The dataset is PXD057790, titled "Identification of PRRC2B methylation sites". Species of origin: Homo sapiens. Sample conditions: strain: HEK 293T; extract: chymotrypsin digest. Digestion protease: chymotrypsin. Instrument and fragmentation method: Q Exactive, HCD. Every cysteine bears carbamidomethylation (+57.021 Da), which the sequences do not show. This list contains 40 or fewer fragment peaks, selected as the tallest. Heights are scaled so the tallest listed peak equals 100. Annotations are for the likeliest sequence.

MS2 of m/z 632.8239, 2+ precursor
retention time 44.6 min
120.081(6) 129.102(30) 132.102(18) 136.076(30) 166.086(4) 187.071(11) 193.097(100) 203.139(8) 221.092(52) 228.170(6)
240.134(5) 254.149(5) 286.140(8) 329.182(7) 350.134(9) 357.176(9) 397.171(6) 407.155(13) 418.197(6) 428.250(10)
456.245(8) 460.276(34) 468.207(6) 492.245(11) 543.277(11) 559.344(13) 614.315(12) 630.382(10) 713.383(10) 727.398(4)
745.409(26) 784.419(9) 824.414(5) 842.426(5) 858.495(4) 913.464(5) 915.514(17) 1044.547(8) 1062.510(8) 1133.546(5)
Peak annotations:
132.102 → y1
203.139 → y2
460.276 → y4
559.344 → y5
630.382 → y6
745.409 → y7
858.495 → y8
915.514 → y9
1044.547 → y10
221.092 → b2
350.134 → b3
407.155 → b4
1062.510 → b10
1133.546 → b11
727.398 → y7-H2O
193.097 → a2
187.071 → int EG
228.170 → int VK
286.140 → int GID
329.182 → int KEA
357.176 → int GIDA
428.250 → int AVKE
136.076 → imm. Y
Best hit: GYEGIDAVKEAL
Probability: 99%
PTMs: none
Formula: C56H89N13O20
Calculated monoisotopic mass: 1263.6347 Da
Precursor error: -1.1 ppm
Share of listed intensity explained: 74%
Backbone bonds with an ion: 9 of 11
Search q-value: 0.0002
Measured neutral mass: 1263.633 Da